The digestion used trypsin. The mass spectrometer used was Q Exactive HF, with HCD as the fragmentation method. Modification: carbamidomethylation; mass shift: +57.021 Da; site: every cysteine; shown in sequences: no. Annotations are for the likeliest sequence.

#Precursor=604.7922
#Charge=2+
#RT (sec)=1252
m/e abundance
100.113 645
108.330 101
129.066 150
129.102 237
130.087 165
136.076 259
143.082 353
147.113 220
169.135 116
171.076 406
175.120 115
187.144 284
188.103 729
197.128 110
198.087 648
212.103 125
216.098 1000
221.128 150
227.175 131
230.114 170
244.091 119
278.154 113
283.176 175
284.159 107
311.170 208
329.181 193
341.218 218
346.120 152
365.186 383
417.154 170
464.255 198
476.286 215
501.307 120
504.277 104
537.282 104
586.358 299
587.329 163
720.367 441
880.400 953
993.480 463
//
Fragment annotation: {"y1 +K": 147.11, "y2 +M": 278.15, "y3 +S": 365.19, "y4 +V": 464.26, "y7 +GQA": 720.37, "y8 +C": 880.40, "y9 +I": 993.48, "b2 +NT": 216.10, "b3 +I": 329.18, "y1-H2O": 129.10, "y1-NH3": 130.09, "b2-H2O": 198.09, "b3-H2O": 311.17, "a2": 188.10, "int CGQ": 346.12, "int CGQA": 417.15}
Sequence: NTICGQAVSMK
How sure: confident, 99%
Chemical formula: C48H85N15O17S2 | Calculated mass: 1207.5689 Da | Precursor mass error: +0.8 ppm | Backbone bonds with an ion: 7 of 10 | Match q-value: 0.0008 | Measured neutral mass: 1207.570 Da | Peptide ends: one end was not made by the enzyme